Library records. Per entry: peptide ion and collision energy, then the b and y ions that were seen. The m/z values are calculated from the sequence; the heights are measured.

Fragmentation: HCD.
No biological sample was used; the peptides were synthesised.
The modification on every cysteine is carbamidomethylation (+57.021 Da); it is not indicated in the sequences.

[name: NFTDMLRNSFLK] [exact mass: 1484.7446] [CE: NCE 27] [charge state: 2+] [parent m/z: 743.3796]
| m/z (Th) | intensity | annotation |
| ----- | ----- | ----- |
| 147.113 | 100 | y1 |
| 260.197 | 67 | y2 |
| 262.119 | 63 | b2 |
| 363.166 | 12 | b3 |
| 407.265 | 12 | y3 |
| 478.193 | 18 | b4 |
| 494.297 | 7 | y4 |
| 496.735 | 3 | b8^2 |
| 504.787 | 35 | y8^2 |
| 540.251 | 29 | b9^2 |
| 562.300 | 10 | y9^2 |
| 608.340 | 13 | y5 |
| 609.234 | 4 | b5 |
| 612.824 | 59 | y10^2 |
| 613.785 | 8 | b10^2 |
| 670.327 | 6 | b11^2 |
| 686.358 | 35 | y11^2 |
| 722.318 | 4 | b6 |
| 764.441 | 25 | y6 |
| 877.525 | 14 | y7 |
| 878.419 | 9 | b7 |
| 992.462 | 9 | b8 |
| 1008.566 | 32 | y8 |
| 1079.494 | 26 | b9 |
| 1123.593 | 40 | y9 |
| 1224.641 | 77 | y10 |
| 1226.562 | 92 | b10 |
| 1339.646 | 96 | b11 |
END

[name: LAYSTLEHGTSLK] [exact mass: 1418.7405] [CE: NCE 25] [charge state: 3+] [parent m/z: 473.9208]
| m/z (Th) | intensity | annotation |
| ----- | ----- | ----- |
| 147.113 | 4 | y1 |
| 185.128 | 24 | b2 |
| 321.682 | 1 | y6^2 |
| 347.229 | 1 | y3 |
| 348.192 | 1 | b3 |
| 386.203 | 1 | y7^2 |
| 442.745 | 3 | y8^2 |
| 493.269 | 13 | y9^2 |
| 505.298 | 4 | y5 |
| 536.785 | 32 | y10^2 |
| 618.317 | 100 | y11^2 |
| 642.357 | 7 | y6 |
| 653.836 | 46 | y12^2 |
| 771.400 | 6 | y7 |
| 884.484 | 3 | y8 |
| 985.531 | 3 | y9 |
| 1072.563 | 3 | y10 |
END

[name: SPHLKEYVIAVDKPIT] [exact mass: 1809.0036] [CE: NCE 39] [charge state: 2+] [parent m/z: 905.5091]
| m/z (Th) | intensity | annotation |
| ----- | ----- | ----- |
| 120.066 | 1 | y1 |
| 185.092 | 9 | b2 |
| 233.150 | 14 | y2 |
| 322.151 | 100 | b3 |
| 330.202 | 42 | y3 |
| 435.235 | 36 | b4 |
| 458.297 | 11 | y4 |
| 477.756 | 7 | b8^2 |
| 534.298 | 9 | b9^2 |
| 563.330 | 8 | b5 |
| 573.324 | 3 | y5 |
| 692.373 | 12 | b6 |
| 743.430 | 4 | y7 |
| 855.436 | 16 | b7 |
| 954.504 | 24 | b8 |
| 1067.588 | 4 | b9 |
| 1138.625 | 8 | b10 |
| 1237.694 | 2 | b11 |
END

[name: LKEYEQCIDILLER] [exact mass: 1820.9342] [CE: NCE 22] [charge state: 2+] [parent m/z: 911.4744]
| m/z (Th) | intensity | annotation |
| ----- | ----- | ----- |
| 175.119 | 38 | y1 |
| 242.186 | 64 | b2 |
| 371.229 | 31 | b3 |
| 417.246 | 23 | y3 |
| 530.330 | 29 | y4 |
| 534.292 | 24 | b4 |
| 643.414 | 76 | y5 |
| 663.335 | 36 | b5 |
| 758.441 | 27 | y6 |
| 791.393 | 54 | b6 |
| 854.932 | 34 | y13^2 |
| 1031.555 | 54 | y8 |
| 1064.508 | 27 | b8 |
| 1159.614 | 100 | y9 |
| 1179.535 | 71 | b9 |
| 1288.657 | 31 | y10 |
| 1451.720 | 27 | y11 |
END

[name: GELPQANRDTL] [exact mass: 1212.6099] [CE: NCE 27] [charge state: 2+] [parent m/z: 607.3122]
| m/z (Th) | intensity | annotation |
| ----- | ----- | ----- |
| 187.071 | 13 | b2 |
| 233.150 | 1 | y2 |
| 300.155 | 7 | b3 |
| 457.738 | 100 | y8^2 |
| 504.278 | 1 | y4 |
| 514.280 | 17 | y9^2 |
| 541.765 | 3 | b10^2 |
| 618.321 | 4 | y5 |
| 689.358 | 9 | y6 |
| 817.416 | 6 | y7 |
| 914.469 | 46 | y8 |
| 981.475 | 1 | b9 |
| 1027.553 | 2 | y9 |
END

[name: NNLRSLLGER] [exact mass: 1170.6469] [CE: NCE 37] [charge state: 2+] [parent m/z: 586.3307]
| m/z (Th) | intensity | annotation |
| ----- | ----- | ----- |
| 175.119 | 100 | y1 |
| 229.093 | 40 | b2 |
| 293.159 | 3 | b5^2 |
| 304.162 | 4 | y2 |
| 342.177 | 11 | b3 |
| 361.183 | 27 | y3 |
| 415.746 | 5 | y7^2 |
| 472.288 | 12 | y8^2 |
| 474.267 | 21 | y4 |
| 498.278 | 8 | b4 |
| 529.309 | 3 | y9^2 |
| 585.310 | 6 | b5 |
| 587.351 | 16 | y5 |
| 674.383 | 56 | y6 |
| 698.394 | 13 | b6 |
| 811.478 | 14 | b7 |
| 868.500 | 16 | b8 |
| 997.543 | 37 | b9 |
END

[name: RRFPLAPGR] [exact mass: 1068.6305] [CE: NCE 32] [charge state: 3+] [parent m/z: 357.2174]
| m/z (Th) | intensity | annotation |
| ----- | ----- | ----- |
| 157.108 | 35 | b2^2 |
| 165.100 | 20 | y3^2 |
| 175.119 | 42 | y1 |
| 230.643 | 6 | b3^2 |
| 232.140 | 11 | y2 |
| 279.169 | 5 | b4^2 |
| 305.687 | 4 | y6^2 |
| 313.210 | 12 | b2 |
| 329.193 | 100 | y3 |
| 335.711 | 14 | b5^2 |
| 371.230 | 33 | b6^2 |
| 400.230 | 73 | y4 |
| 419.756 | 4 | b7^2 |
| 448.267 | 16 | b8^2 |
| 457.272 | 23 | y8^2 |
| 513.314 | 22 | y5 |
| 557.331 | 1 | b4 |
| 610.367 | 26 | y6 |
| 670.415 | 2 | b5 |
| 741.452 | 2 | b6 |
| 757.436 | 6 | y7 |
END

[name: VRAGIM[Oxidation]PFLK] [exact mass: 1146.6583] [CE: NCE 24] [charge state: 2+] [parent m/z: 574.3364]
| m/z (Th) | intensity | annotation |
| ----- | ----- | ----- |
| 147.113 | 58 | y1 |
| 256.177 | 13 | b2 |
| 260.197 | 39 | y2 |
| 322.681 | 19 | b6^2 |
| 371.207 | 15 | b7^2 |
| 444.742 | 56 | b8^2 |
| 497.319 | 16 | b5 |
| 501.284 | 23 | b9^2 |
| 504.318 | 43 | y4 |
| 524.802 | 7 | y9^2 |
| 644.355 | 100 | b6 |
| 888.476 | 64 | b8 |
| 892.496 | 27 | y8 |
| 1001.560 | 81 | b9 |
END

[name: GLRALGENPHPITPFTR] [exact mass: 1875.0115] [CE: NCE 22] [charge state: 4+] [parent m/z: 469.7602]
| m/z (Th) | intensity | annotation |
| ----- | ----- | ----- |
| 171.113 | 1 | b2 |
| 256.171 | 9 | b5^2 |
| 260.648 | 91 | y4^2 |
| 276.167 | 13 | y2 |
| 284.682 | 2 | b6^2 |
| 311.171 | 5 | y5^2 |
| 327.214 | 1 | b3 |
| 349.203 | 15 | b7^2 |
| 398.251 | 5 | b4 |
| 406.225 | 12 | b8^2 |
| 416.240 | 6 | y7^2 |
| 419.235 | 8 | b12^3 |
| 423.235 | 25 | y3 |
| 452.918 | 17 | b13^3 |
| 454.751 | 4 | b9^2 |
| 455.902 | 1 | y12^3 |
| 484.769 | 26 | y8^2 |
| 485.269 | 12 | b14^3 |
| 511.335 | 17 | b5 |
| 520.288 | 100 | y4 |
| 523.281 | 12 | b10^2 |
| 533.296 | 35 | y9^2 |
| 534.291 | 4 | b15^3 |
| 568.357 | 14 | b6 |
| 569.309 | 14 | y15^3 |
| 571.807 | 4 | b11^2 |
| 590.317 | 31 | y10^2 |
| 621.336 | 8 | y5 |
| 628.349 | 76 | b12^2 |
| 654.838 | 8 | y11^2 |
| 678.873 | 75 | b13^2 |
| 683.349 | 44 | y12^2 |
| 697.399 | 18 | b7 |
| 811.442 | 5 | b8 |
| 831.472 | 16 | y7 |
| 1045.554 | 1 | b10 |
END

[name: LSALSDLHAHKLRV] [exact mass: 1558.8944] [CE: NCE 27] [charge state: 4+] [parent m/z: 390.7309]
| m/z (Th) | intensity | annotation |
| ----- | ----- | ----- |
| 201.123 | 9 | b2 |
| 272.160 | 4 | b3 |
| 274.187 | 2 | y2 |
| 287.512 | 1 | y7^3 |
| 325.207 | 4 | y8^3 |
| 326.716 | 1 | y5^2 |
| 362.235 | 3 | y6^2 |
| 387.271 | 5 | y3 |
| 392.560 | 3 | y10^3 |
| 430.254 | 8 | y11^3 |
| 430.764 | 17 | y7^2 |
| 453.933 | 1 | y12^3 |
| 482.944 | 1 | y13^3 |
| 487.306 | 21 | y8^2 |
| 515.366 | 5 | y4 |
| 544.820 | 15 | y9^2 |
| 588.336 | 100 | y10^2 |
| 644.878 | 50 | y11^2 |
| 652.425 | 9 | y5 |
| 680.396 | 5 | y12^2 |
| 723.462 | 10 | y6 |
| 860.521 | 2 | y7 |
END